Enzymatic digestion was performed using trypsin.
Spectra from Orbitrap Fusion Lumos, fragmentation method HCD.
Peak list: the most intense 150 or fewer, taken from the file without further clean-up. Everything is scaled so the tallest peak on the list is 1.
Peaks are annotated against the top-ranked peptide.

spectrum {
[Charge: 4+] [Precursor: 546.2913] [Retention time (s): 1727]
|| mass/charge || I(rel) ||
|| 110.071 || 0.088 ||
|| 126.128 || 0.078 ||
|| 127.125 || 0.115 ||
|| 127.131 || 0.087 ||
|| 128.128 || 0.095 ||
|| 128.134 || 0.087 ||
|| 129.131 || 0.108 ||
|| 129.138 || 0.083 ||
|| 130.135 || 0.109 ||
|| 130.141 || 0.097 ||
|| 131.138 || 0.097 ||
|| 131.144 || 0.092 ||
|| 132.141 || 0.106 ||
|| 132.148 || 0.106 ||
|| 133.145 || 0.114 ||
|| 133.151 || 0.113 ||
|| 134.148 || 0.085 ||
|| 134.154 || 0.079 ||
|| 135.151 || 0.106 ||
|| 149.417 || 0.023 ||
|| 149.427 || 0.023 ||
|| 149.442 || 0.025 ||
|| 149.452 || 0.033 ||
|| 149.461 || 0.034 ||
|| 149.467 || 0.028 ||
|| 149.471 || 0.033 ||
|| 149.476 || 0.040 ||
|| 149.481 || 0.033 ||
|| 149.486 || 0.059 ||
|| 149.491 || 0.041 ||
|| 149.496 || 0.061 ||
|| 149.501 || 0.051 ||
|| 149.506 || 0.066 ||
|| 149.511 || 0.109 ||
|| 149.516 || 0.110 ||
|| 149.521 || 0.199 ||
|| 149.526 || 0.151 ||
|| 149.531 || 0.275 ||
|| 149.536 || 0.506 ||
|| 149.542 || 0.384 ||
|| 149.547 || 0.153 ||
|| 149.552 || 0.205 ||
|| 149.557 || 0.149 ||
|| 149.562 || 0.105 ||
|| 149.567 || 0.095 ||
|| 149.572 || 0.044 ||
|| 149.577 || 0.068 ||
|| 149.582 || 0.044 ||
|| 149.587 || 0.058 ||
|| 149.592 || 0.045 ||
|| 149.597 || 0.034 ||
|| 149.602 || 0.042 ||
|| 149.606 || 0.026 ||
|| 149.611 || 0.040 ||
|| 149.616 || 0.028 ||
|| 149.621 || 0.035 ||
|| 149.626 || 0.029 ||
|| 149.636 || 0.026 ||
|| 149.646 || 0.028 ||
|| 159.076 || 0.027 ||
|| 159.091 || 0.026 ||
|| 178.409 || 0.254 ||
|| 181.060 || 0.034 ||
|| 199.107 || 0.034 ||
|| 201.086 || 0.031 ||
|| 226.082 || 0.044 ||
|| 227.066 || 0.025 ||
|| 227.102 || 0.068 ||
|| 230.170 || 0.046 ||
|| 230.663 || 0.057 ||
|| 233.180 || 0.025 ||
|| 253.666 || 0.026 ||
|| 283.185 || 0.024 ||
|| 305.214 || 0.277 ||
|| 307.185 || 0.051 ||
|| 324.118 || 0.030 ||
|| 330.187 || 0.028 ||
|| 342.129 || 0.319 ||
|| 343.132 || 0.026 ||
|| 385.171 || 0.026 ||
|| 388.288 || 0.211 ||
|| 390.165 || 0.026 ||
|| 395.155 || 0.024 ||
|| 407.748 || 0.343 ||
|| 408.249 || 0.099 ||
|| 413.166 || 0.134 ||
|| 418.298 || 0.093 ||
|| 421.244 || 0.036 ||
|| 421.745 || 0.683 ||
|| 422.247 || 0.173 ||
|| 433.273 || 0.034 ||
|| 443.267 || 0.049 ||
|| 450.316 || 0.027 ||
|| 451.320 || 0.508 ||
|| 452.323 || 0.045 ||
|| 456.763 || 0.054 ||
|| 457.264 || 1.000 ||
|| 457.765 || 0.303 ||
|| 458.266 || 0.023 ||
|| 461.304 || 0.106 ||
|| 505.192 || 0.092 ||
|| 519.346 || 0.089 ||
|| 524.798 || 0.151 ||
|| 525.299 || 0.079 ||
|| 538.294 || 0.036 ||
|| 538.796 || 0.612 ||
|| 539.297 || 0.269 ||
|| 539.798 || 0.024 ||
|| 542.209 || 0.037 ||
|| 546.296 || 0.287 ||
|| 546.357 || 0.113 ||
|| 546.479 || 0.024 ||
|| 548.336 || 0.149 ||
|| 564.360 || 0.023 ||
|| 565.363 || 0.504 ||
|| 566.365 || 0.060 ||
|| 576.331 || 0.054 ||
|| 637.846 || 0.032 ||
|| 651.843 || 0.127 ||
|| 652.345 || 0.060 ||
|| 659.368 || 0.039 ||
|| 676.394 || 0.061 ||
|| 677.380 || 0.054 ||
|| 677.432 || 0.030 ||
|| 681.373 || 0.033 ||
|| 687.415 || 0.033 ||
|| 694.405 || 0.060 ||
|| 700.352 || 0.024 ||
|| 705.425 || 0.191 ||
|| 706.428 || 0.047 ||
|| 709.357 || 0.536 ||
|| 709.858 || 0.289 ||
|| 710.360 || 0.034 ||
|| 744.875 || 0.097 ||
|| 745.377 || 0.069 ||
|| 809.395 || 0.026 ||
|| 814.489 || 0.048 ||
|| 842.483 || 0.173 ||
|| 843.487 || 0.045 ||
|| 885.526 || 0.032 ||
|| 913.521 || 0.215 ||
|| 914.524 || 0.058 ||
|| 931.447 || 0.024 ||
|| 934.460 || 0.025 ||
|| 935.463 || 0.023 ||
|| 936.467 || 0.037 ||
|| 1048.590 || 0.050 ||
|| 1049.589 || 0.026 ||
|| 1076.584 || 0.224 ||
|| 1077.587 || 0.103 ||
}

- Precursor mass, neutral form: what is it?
  Mass (neutral) 2181.136 Da, computed as (m/z − 1.00728) × 4.

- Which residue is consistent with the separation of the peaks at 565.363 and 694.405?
  The peaks are 129.042 apart, matching glutamate (E) with residue mass 129.043.

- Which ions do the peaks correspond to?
  451.320 y1 +K[TMTpro], 565.363 y2 +N, 283.185 y2++, 694.405 y3 +E, 418.298 b1 +[TMTpro]-L, 519.346 b2 +T, 705.425 b3 +W, 842.483 b4 +H, 421.745 b4++, 913.521 b5 +A, 457.264 b5++, 1076.584 b6 +Y, 538.796 b6++, 651.843 b8++ +PE, 709.357 b9++ +D, 744.875 b10++ +A, 809.395 b11++ +E, 548.336 y2-NH3, 676.394 y3-H2O, 677.380 y3-NH3, 687.415 b3-H2O, 700.352 b9-H2O++, 677.432 a3, 814.489 a4, 885.526 a5, 1048.590 a6, 199.107 int PE-CO, 201.086 int AE, 227.102 int PE, 324.118 int PED-H2O, 342.129 int PED, 390.165 int YPE, 413.166 int PEDA, 505.192 int YPED, 542.209 int PEDAE, 110.071 imm. H, 159.091 imm. W, 305.214 tag ion, 126.128 reporter, 127.125 reporter, 127.131 reporter, 128.128 reporter, 128.134 reporter, 129.131 reporter, 129.138 reporter, 130.135 reporter, 130.141 reporter, 131.138 reporter, 131.144 reporter, 132.141 reporter, 132.148 reporter, 133.145 reporter, 133.151 reporter, 134.148 reporter, 134.154 reporter, 135.151 reporter, 343.132 int PED isotope, 422.247 b4++ isotope, 452.323 y1 isotope, 457.765 b5++ isotope, 458.266 b5++ 2nd isotope, 539.297 b6++ isotope, 539.798 b6++ 2nd isotope, 566.365 y2 isotope, 652.345 b8++ isotope, 706.428 b3 isotope, 709.858 b9++ isotope, 710.360 b9++ 2nd isotope, 745.377 b10++ isotope, 843.487 b4 isotope, 914.524 b5 isotope, 1049.589 a6 isotope, 1077.587 b6 isotope

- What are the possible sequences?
  [TMTpro]-LTWHAYPEDAENK[TMTpro]
Confidence: confident

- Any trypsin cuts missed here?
  None.

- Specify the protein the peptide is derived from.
  Chromobox protein homolog 5 (CBX5, P45973), residues 172 to 184.